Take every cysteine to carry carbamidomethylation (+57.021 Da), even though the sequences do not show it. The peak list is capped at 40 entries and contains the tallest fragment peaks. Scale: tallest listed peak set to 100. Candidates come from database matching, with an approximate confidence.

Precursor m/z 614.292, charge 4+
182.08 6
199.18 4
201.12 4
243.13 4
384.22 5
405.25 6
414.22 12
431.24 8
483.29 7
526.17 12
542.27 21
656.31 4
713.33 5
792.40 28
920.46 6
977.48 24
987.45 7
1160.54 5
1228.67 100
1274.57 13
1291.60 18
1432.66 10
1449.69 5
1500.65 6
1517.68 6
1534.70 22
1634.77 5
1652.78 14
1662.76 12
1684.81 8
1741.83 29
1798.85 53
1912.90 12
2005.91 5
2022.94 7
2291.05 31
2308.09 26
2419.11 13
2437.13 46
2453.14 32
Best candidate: RAADQNGGGGRHNWGQGFRLGDQ [confident, 99%]
Intensity explained: 53%; Backbone bonds with an ion: 10 of 22; From protein: Derlin-1 (DERL1, Q9BUN8); Residues: 229-251
Explained peaks:
y17	1798.85
b22-NH3	2291.05
y16	1741.83
y7	792.40
b22	2308.09
y9	977.48
b15	1534.70
b5	542.27
b13	1291.60
b13-NH3	1274.57
y18	1912.90
b16	1662.76
y15	1684.81
b19	2022.94
y8	920.46
b15-NH3	1517.68
a16	1634.77
b12-NH3	1160.54
b7	713.33
b19-NH3	2005.91
b6	656.31

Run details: Origin (species): Homo sapiens. The peptides were analyzed without enzymatic digestion. MS/MS acquired on Q Exactive HF.